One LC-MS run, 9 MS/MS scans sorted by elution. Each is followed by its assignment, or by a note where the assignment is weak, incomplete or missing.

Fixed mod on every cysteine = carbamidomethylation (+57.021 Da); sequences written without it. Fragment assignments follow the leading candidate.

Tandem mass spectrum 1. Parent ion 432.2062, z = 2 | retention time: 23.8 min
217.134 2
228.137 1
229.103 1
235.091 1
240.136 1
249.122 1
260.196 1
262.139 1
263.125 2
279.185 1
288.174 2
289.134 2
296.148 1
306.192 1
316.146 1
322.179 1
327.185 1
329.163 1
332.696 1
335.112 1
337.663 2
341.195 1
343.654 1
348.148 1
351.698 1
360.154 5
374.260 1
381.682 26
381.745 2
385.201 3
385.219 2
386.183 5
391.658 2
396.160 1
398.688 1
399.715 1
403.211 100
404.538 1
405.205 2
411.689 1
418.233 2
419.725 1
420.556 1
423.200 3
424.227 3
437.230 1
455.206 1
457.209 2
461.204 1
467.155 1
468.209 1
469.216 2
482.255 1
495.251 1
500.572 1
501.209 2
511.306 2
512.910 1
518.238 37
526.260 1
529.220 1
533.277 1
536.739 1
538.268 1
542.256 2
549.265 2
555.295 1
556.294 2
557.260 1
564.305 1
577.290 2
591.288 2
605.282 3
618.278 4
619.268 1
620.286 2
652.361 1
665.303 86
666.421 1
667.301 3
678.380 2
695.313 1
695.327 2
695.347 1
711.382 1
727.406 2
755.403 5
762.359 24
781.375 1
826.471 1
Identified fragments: y3 +PMR (403.21), y4 +D (518.24), y5 +F (665.30), y6 +P (762.36), y6(2+) (381.68), b4 (461.20), y2-NH3 (289.13), y3-H2O (385.20), y3-NH3 (386.18), y4-NH3 (501.21), precursor-H2O(2+) (423.20), internal PFD (360.15), internal PFDP (457.21)
Possible identities: {"TPFDPMR": "85%", "none of these": "15%"}
PTMs: none
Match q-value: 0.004
Precursor neutral mass: 862.398 Da

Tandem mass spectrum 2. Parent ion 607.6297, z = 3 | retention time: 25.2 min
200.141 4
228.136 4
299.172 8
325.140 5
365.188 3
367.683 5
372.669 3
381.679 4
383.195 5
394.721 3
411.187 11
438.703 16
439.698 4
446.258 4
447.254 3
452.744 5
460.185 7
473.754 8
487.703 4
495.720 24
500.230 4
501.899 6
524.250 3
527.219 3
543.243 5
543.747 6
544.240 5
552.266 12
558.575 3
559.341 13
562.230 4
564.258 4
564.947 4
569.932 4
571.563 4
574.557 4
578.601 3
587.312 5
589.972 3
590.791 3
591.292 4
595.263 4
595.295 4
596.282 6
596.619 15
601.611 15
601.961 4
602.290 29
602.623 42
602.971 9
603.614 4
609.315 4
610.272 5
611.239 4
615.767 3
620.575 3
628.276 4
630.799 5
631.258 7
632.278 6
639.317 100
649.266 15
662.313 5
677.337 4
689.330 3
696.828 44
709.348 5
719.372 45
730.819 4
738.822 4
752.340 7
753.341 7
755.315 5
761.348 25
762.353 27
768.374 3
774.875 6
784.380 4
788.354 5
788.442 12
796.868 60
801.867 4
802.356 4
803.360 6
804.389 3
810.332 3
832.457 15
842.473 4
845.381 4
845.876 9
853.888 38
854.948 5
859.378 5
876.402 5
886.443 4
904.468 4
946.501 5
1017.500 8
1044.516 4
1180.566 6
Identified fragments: -
Possible identities: no reliable match
Precursor neutral mass: 1819.867 Da
Seems to contain ions of: HTHEGSINNLCLDAIK, charge 3, m/z 607.97; its peaks: y4 (446.26), b6 (649.27), y6 (719.37), b7 (762.35), y7 (832.46), y8 (946.50)

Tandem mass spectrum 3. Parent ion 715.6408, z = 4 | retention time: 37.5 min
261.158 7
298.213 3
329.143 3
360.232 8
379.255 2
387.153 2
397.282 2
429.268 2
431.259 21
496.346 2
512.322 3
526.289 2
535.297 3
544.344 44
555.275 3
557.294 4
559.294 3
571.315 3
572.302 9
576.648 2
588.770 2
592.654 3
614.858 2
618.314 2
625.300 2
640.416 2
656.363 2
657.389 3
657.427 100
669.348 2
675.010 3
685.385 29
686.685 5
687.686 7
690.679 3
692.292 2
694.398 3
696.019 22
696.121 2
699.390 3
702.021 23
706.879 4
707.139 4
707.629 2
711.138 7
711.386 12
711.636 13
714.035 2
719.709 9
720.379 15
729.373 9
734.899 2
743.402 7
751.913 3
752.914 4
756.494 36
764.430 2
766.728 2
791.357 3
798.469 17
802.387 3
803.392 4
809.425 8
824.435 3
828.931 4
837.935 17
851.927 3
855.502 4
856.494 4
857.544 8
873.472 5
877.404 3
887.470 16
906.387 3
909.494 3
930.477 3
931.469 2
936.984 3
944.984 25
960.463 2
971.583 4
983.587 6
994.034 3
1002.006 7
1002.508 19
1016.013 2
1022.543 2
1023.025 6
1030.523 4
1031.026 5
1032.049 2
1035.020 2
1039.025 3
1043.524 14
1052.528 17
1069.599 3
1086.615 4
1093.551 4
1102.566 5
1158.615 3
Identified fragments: -
Possible identities: no peptide assigned
Precursor neutral mass: 2858.534 Da

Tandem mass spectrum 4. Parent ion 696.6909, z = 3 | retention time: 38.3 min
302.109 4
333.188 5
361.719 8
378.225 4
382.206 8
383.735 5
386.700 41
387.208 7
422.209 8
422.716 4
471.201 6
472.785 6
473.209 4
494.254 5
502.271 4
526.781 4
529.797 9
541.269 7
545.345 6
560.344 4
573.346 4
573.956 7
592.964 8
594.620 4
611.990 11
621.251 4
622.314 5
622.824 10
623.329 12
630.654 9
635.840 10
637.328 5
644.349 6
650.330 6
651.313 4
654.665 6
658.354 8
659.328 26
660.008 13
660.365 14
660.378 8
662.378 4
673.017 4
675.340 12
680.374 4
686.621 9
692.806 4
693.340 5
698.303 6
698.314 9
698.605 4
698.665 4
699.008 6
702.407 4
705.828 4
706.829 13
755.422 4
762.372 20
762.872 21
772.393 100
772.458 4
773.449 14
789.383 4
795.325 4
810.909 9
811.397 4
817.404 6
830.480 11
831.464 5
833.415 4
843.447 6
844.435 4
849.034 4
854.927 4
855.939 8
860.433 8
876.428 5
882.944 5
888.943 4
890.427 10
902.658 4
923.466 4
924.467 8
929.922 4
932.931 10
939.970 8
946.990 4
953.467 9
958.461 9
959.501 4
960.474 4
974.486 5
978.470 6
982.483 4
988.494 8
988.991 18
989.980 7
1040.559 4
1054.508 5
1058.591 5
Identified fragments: -
Possible identities: none found
Precursor neutral mass: 2087.051 Da
Seems to contain ions of: KLPSFSIGLDADAPDNISAR, charge 3, m/z 696.36; its peaks: y3 (333.19), y6 (675.34), y7 (772.39), b8 (830.48), y9 (958.46), b10 (1058.59)

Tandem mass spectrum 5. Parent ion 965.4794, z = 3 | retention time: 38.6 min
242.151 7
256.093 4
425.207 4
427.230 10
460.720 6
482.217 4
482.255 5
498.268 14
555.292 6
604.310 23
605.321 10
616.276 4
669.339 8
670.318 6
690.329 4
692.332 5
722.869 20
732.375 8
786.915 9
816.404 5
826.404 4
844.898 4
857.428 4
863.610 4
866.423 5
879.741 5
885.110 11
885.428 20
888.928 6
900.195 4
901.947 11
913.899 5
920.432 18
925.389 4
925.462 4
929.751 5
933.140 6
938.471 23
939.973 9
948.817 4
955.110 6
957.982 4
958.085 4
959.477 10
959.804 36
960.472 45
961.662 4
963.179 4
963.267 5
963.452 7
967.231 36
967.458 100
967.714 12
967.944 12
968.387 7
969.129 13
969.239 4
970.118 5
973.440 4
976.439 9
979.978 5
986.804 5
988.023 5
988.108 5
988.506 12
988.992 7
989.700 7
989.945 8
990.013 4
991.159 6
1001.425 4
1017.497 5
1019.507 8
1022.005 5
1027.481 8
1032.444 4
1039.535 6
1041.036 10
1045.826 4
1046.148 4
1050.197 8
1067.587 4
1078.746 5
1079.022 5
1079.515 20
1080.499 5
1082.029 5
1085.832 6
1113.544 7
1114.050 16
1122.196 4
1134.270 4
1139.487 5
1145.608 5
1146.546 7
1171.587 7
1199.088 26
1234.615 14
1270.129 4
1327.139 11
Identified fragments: -
Possible identities: no reliable match
Precursor neutral mass: 2893.416 Da

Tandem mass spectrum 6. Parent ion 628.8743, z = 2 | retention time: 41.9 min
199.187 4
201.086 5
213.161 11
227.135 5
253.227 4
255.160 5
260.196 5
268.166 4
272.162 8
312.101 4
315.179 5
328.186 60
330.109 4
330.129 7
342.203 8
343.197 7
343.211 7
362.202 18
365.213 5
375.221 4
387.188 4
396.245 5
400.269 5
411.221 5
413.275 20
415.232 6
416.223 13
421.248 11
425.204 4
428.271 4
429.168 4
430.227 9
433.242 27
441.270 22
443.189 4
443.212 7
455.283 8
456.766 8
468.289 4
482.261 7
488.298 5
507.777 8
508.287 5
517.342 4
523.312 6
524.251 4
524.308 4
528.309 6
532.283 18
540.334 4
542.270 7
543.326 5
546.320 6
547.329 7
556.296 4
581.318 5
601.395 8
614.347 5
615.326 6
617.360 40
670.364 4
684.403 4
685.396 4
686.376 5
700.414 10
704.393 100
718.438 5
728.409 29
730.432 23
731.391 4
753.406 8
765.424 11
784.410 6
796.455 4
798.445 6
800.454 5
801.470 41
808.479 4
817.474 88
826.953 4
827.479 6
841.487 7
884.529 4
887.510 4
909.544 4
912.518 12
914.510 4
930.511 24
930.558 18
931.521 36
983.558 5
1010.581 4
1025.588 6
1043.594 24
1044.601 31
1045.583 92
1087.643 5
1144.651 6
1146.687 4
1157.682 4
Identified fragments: y2 +LK (260.20), y3 +D (375.22), y5 +IL (601.40), y6 +E (730.43), y7 +A (801.47), y8 +E (930.51), y9 +L (1043.59), b2 +VL (213.16), b4 +LE (455.28), y9-H2O (1025.59), y8+i (931.52), y9+i (1044.60)
Possible identities: {"VLLEAEILDLK as its M+1 isotope": "80%", "none of these": "20%"}
Precursor neutral mass: 1255.734 Da (M+1 peak)
Probable second peptide in the scan: LVDLLSAIASQK, charge 2, m/z 629.38; its peaks: b3 (328.19), y3 (362.20), y4 (433.24), b4 (441.27), y5 (546.32), y6 (617.36), y7 (704.39), y8 (817.47), y9 (930.56), y10 (1045.58), y11 (1144.65)

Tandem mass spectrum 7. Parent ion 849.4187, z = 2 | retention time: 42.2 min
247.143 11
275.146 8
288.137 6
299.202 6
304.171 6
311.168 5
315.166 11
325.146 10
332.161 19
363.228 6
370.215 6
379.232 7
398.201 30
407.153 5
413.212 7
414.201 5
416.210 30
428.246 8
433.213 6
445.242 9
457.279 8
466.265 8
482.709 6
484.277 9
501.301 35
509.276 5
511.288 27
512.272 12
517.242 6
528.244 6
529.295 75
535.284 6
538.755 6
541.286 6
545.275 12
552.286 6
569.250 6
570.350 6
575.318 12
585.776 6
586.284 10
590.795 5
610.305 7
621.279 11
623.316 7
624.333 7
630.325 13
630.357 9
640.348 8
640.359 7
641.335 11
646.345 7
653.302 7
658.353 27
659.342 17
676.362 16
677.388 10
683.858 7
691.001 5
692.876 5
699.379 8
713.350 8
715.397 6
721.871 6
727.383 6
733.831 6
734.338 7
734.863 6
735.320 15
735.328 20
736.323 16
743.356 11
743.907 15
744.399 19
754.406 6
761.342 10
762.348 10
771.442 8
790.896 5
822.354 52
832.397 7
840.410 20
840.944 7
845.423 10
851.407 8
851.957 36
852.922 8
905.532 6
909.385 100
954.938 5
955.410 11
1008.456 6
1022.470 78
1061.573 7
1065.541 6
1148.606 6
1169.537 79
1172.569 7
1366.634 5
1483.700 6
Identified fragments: y4 (621.28), y5 +N (735.33), y6 +S (822.35), y7 +S (909.39), y8 +L (1022.47), y9 +F (1169.54), y12 +SNI (1483.70), b4 (416.21), b5 +I (529.30), b6 +F (676.36), y12-NH3(2+) (733.83), b4-H2O (398.20), b5-H2O (511.29), b5-NH3 (512.27), b6-H2O (658.35), b6-NH3 (659.34), b7-H2O (771.44), a5 (501.30), precursor-H2O(2+) (840.41), internal ISN (315.17), internal ISNI (428.25), y12-NH3(2+)+i (734.34)
Possible identities: {"TISNIFLSSNWMER": "75%", "SITNIFLSSNWMER": "25%"}
The fragments do not clearly separate these candidates.
Precursor neutral mass: 1696.823 Da

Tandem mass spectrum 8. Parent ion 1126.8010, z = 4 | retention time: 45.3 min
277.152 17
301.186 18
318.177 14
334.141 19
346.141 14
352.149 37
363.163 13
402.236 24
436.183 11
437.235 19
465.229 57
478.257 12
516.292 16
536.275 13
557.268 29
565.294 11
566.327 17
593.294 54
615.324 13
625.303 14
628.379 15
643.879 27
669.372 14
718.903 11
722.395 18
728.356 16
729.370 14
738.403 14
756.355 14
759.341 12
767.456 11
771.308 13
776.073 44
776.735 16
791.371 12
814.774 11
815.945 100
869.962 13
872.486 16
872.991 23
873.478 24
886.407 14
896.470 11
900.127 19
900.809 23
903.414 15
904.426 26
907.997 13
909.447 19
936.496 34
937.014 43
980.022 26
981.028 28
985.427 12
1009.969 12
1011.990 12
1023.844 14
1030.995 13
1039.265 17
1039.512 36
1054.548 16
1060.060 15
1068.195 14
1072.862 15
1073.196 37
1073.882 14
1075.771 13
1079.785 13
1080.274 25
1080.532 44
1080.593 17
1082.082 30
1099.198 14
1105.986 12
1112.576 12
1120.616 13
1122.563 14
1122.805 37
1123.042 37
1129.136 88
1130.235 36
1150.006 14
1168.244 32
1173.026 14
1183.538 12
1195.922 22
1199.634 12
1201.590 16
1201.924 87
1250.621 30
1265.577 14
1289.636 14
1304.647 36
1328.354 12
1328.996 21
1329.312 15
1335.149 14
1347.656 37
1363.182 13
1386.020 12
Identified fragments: -
Possible identities: no peptide assigned
Precursor neutral mass: 4503.175 Da

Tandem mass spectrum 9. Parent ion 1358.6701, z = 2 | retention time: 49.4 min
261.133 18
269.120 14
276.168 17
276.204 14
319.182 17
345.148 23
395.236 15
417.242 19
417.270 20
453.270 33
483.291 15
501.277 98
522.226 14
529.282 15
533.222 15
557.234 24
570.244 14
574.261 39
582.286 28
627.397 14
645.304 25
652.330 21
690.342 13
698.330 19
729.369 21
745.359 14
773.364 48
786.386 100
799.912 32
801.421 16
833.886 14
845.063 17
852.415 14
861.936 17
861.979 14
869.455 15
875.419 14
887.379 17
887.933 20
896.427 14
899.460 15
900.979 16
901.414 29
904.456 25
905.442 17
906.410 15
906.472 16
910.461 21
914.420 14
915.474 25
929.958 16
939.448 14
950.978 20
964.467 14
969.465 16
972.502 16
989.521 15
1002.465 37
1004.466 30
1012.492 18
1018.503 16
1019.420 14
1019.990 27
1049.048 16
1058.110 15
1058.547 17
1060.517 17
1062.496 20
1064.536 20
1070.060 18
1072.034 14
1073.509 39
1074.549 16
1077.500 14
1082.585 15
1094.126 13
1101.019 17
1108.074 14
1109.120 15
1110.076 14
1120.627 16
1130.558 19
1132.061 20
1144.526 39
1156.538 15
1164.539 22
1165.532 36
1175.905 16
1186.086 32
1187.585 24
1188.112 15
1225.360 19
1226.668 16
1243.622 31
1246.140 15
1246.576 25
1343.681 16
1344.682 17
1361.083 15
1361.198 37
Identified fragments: -
Possible identities: none found
Precursor neutral mass: 2715.326 Da
Seems to contain ions of: NMVTGAAQMDGAILVVAATDGPMPQTR, charge 2, m/z 1358.16; its peaks: y2 (276.17), y4 (501.28), b7 (645.30), y6 (729.37), b8 (773.36), y8 (901.41), y9 (1002.47), y10 (1073.51)

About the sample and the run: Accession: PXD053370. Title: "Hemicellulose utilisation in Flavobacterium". Sample origin: Flavobacterium sp. F52. Sample conditions: strain: DSM2064 (UW101); material: whole cells; medium: minimal A medium with xyloglucan. Proteins were digested with trypsin. Measurements were performed with Orbitrap Fusion as the instrument.